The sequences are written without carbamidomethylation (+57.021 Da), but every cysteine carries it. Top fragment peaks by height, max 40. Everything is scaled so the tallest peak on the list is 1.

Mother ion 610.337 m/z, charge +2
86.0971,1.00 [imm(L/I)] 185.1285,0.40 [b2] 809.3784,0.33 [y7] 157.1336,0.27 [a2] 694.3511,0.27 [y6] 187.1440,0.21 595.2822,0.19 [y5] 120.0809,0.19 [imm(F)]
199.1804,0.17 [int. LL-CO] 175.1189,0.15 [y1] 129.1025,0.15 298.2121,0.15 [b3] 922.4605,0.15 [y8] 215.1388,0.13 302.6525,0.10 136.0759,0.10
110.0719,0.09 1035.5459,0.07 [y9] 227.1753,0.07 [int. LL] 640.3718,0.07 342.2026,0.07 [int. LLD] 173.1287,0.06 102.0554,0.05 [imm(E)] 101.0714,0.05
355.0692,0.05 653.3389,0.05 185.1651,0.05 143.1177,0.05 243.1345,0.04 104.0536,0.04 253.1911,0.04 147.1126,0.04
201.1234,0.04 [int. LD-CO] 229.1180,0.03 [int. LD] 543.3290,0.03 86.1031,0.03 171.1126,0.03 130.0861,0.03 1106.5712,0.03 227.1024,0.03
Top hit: LALLDVGSFER (prob. 99%)
PTMs: none
Chemical formula: C55H90N14O17
Matched intensity: 70%
Backbone bonds with an ion: 6 of 10
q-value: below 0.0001
Protein match: cAMP-dependent protein kinase type II regulatory subunit (EmuJ_000775600, A0A068Y6M8)
Protein positions: 322-332
Species: Echinococcus multilocularis
Observed mass: 1218.659 Da
Residues whose order the peaks leave open: L1-A2, G7-E10

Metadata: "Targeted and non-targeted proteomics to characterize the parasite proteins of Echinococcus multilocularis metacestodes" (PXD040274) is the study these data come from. The analysed material came from Echinococcus multilocularis. Digestion of the proteins employed trypsin. Dissociation method: HCD.